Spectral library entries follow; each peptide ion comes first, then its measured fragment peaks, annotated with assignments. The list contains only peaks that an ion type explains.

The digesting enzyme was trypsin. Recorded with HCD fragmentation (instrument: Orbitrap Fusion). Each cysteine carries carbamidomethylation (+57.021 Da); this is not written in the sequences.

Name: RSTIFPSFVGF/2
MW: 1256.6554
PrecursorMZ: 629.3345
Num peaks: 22
120.081 999 immonium F
166.086 487 y1+
205.097 65 y2-H2O+
207.113 439 SF-CO internal
215.139 65 TI internal
223.108 564 y2+
235.108 390 SF internal
322.176 99 y3+
386.211 129 b7-H2O++
431.227 133 PSFV internal
458.273 114 b4+
459.746 114 b8-H2O++
577.348 124 a5+
605.342 473 b5+
620.330 72 parent-H2O++
653.330 60 y6+
771.416 422 b7-H2O+
789.427 188 b7+
936.493 945 b8+
1007.570 167 a9+
1035.561 393 b9+
1092.583 158 b10+
Match confidence: firm, 99%

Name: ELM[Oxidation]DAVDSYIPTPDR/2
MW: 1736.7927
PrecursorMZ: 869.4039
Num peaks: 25
175.119 291 y1+
185.092 61 PD-CO internal
199.107 53 PT internal
213.087 55 PD internal
215.139 399 a2+
243.133 68 b2+
263.069 195 M[Oxidation]D internal
326.171 61 b3-CH4SO+
334.106 126 M[Oxidation]DA internal
370.172 56 y3-NH3+
372.158 269 b3-H2O+
387.199 162 y3+
390.170 57 b3+
487.185 373 b4-H2O+
558.222 234 b5-H2O+
576.234 85 b5+
585.298 999 y5+
657.291 68 b6-H2O+
698.383 143 y6+
861.444 111 y7+
948.477 260 y8+
1063.504 587 y9+
1162.570 360 y10+
1233.609 125 y11+
1348.637 180 y12+
Match confidence: firm, 99%